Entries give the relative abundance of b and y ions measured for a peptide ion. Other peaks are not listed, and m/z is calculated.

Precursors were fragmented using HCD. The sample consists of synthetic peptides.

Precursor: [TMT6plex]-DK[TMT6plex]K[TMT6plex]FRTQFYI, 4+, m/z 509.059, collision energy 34
132.102, 596 <y1>
295.165, 384 <y2>
345.197, 173 <b1>
351.731, 58 <b2^2>
353.909, 96 <b3^3>
402.932, 77 <b4^3>
454.966, 115 <b5^3>
488.648, 480 <b6^3>
531.334, 634 <b7^3>
563.680, 192 <y9^3>
580.357, 999 <b8^3>
634.712, 615 <b9^3>
666.387, 38 <y8^2>
796.498, 38 <b7^2>
870.032, 77 <b8^2>

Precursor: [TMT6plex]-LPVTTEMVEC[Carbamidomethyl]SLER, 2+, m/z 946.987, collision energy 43
175.119, 719 <y1>
304.162, 70 <y2>
343.254, 999 <b1>
417.246, 90 <y3>
440.307, 130 <b2>
504.278, 80 <y4>
539.375, 110 <b3>
640.423, 70 <b4>
664.308, 370 <y5>
741.471, 40 <b5>
793.351, 80 <y6>
870.513, 240 <b6>
892.419, 100 <y7>
1001.554, 120 <b7>
1023.460, 170 <y8>
1100.622, 30 <b8>
1152.502, 60 <y9>
1253.550, 110 <y10>
1354.598, 130 <y11>
1453.666, 70 <y12>
1550.719, 270 <y13>

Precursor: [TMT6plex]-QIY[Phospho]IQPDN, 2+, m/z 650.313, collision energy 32
133.061, 80 <y1>
248.088, 180 <y2>
345.140, 999 <y3>
358.229, 150 <b1>
471.313, 210 <b2>
714.343, 370 <b3>
827.427, 340 <b4>
955.485, 889 <b5>

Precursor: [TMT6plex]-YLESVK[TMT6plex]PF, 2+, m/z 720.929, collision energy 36
166.086, 120 <y1>
263.139, 190 <y2>
393.234, 599 <b1>
506.318, 370 <b2>
589.863, 999 <b6^2>
620.397, 330 <y3>
635.360, 529 <b3>
719.465, 110 <y4>
722.392, 629 <b4>
806.497, 290 <y5>
821.461, 490 <b5>
935.540, 200 <y6>
1048.624, 260 <y7>

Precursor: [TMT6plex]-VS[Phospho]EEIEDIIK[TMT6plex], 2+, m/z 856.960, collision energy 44
329.239, 460 <b1>
376.276, 999 <y1>
489.360, 340 <y2>
602.444, 390 <y3>
717.471, 120 <y4>
846.513, 90 <y5>
959.597, 50 <y6>
1111.476, 40 <b7>

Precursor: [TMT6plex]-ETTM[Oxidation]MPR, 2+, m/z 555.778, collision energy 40
175.119, 999 <y1>
272.172, 353 <y2>
359.213, 529 <b1>
403.212, 235 <y3>
561.308, 558 <b3>
708.344, 309 <b4>
839.384, 162 <b5>

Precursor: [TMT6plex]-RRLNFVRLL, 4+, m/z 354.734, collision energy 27
132.102, 196 <y1>
181.462, 232 <b2^3>
245.186, 89 <y2>
250.681, 89 <y4^2>
257.171, 321 <b4^3>
271.690, 54 <b2^2>
306.194, 71 <b5^3>
324.216, 54 <y5^2>
328.232, 71 <b3^2>
339.217, 71 <b6^3>
344.222, 71 <y8^3>
385.253, 161 <b4^2>
391.251, 178 <b7^3>
401.287, 999 <y3>
437.779, 54 <y7^2>
458.788, 54 <b5^2>
500.355, 482 <y4>
508.322, 196 <b6^2>
647.424, 178 <y5>
761.467, 71 <y6>
874.551, 71 <y7>

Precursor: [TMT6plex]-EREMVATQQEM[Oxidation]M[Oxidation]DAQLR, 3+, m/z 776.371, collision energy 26
175.119, 350 <y1>
288.203, 110 <y2>
322.682, 190 <b3^2>
473.255, 100 <b6^2>
487.299, 569 <y4>
523.779, 190 <b7^2>
587.808, 360 <b8^2>
602.326, 90 <y5>
651.837, 709 <b9^2>
716.359, 639 <b10^2>
749.361, 999 <y6>
789.876, 210 <b11^2>
896.396, 240 <y7>
920.907, 589 <b13^2>
956.426, 160 <b14^2>
1020.455, 180 <b15^2>
1025.439, 280 <y8>
1076.997, 170 <b16^2>
1153.498, 150 <y9>
1174.609, 140 <b8>

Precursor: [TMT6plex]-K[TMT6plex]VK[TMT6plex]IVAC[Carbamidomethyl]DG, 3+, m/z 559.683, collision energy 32
191.066, 316 <y2>
294.218, 316 <b1^2>
343.752, 158 <b2^2>
351.097, 526 <y3>
422.134, 158 <y4>
522.381, 526 <b3^2>
578.923, 736 <b4^2>
587.428, 105 <b1>
628.457, 999 <b5^2>
663.976, 631 <b6^2>
743.991, 158 <b7^2>
1090.613, 53 <y8>

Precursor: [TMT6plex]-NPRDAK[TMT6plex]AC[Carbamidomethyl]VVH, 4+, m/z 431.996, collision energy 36
156.077, 999 <y1>
255.145, 70 <y2>
299.187, 30 <b3^2>
344.213, 120 <b1>
356.701, 80 <b4^2>
380.901, 80 <b6^3>
404.580, 200 <b7^3>
457.924, 569 <b8^3>
490.947, 300 <b9^3>
507.292, 10 <y7^2>
523.969, 140 <b10^3>
564.805, 20 <y8^2>
606.367, 20 <b7^2>
642.856, 20 <y9^2>
686.382, 90 <b8^2>
712.394, 10 <b4>
735.916, 50 <b9^2>

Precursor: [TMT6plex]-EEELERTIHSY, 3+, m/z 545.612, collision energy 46
182.081, 739 <y1>
269.113, 220 <y2>
359.213, 400 <b1>
406.172, 50 <y3>
488.255, 639 <b2>
508.267, 859 <b6^2>
509.769, 50 <y8^2>
558.790, 400 <b7^2>
615.332, 70 <b8^2>
617.298, 999 <b3>
620.304, 20 <y5>
730.382, 519 <b4>
859.425, 420 <b5>

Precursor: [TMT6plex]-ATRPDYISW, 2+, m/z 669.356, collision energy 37
205.097, 130 <y1>
292.129, 150 <y2>
301.207, 40 <b1>
385.722, 999 <b5^2>
402.255, 30 <b2>
467.253, 160 <b6^2>
523.795, 80 <b7^2>
558.356, 20 <b3>
567.311, 90 <b8^2>
770.436, 130 <b5>
780.356, 10 <y6>
933.499, 60 <b6>
1037.505, 20 <y8>
1046.583, 20 <b7>
1133.615, 10 <b8>